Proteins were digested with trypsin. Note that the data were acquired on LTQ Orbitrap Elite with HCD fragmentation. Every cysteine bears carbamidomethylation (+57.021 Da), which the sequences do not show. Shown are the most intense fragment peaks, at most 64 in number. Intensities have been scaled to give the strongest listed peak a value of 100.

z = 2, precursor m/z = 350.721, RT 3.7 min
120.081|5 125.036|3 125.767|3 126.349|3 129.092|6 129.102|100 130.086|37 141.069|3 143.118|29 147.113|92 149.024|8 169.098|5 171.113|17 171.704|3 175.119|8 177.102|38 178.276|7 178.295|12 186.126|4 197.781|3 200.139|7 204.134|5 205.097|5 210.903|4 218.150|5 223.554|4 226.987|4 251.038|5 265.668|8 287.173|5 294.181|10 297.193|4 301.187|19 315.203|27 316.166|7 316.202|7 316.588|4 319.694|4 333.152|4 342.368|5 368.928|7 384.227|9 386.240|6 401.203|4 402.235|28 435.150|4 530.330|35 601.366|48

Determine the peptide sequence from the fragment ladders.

Taking the precursor at m/z 350.721 with its charge of 2+, we get a neutral mass of 699.427 Da.

The y-ion series, read from the C-terminus, with a start of 19.018 (water plus a proton):
y1 147.113: +128.095 = K
y2 218.150: +71.037 = A
y3 315.203: +97.053 = P
y4 402.235: +87.032 = S
y5 530.330: +128.095 = K
y6 601.366: +71.036 = A
Last y -> MH+ (whole peptide): 99.07 = V

The b ladder begins at 1.007 (a proton) and is read from the N-terminus:
b2 171.113: +170.106 = tentatively A + V, or G + L/I, order unknown
b4 386.240: +215.127 = tentatively K + S, order unknown
From the final b ion to the full peptide (MH+, water subtracted): 296.18 = a stretch that the mass alone does not identify

The assignment is VAKSPAK, and calculation gives its mass as 699.428 Da.

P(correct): 99%
Peak labels: y_1 at 147.113 | y_2 at 218.150 | y_3 at 315.203 | y_4 at 402.235 | y_5 at 530.330 | y_5^2 at 265.668 | y_6 at 601.366 | y_6^2 at 301.187 | b_2 at 171.113 | b_4 at 386.240 | y_1-18 at 129.102 | y_1-17 at 130.086 | y_2-18 at 200.139 | y_3-18 at 297.193 | y_4-18 at 384.227 | a_2 at 143.118 | int(PA) at 169.098 | int(AKS) at 287.173